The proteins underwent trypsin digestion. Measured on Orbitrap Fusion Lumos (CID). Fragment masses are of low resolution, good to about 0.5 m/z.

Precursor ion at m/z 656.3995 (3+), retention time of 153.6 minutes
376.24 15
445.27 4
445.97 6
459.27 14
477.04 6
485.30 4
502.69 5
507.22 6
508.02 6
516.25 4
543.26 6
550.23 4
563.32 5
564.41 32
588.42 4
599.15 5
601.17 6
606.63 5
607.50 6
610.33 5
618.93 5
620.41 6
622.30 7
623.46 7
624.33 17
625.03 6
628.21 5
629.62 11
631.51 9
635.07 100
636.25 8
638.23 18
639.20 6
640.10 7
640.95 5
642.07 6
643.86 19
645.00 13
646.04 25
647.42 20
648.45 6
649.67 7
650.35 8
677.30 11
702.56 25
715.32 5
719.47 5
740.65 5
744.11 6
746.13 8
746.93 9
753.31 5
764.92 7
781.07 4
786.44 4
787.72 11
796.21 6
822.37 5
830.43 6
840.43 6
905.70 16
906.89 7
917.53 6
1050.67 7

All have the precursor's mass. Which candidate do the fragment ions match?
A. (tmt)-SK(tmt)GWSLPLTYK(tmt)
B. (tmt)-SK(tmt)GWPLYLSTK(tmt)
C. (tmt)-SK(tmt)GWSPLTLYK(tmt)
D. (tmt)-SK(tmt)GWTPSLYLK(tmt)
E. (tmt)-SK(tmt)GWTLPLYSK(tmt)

Choice B, (tmt)-SK(tmt)GWPLYLSTK(tmt). The b and y ions that match come to 12 for A, 15 for B, 11 for C, 7 for D and 8 for E.

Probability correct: 0.99
Peaks accounted for: 376.24 [y1], 677.30 [y4], 840.43 [y5], 1050.67 [y7], 618.93 [y8^2], 647.42 [y9^2], 917.53 [b4], 646.04 [b7^2], 702.56 [b8^2], 787.72 [b10-H2O^2], 459.27 [b4^2 or y2-H2O], 564.41 [y3 or b6^2], 650.35 [precursor-H2O^3]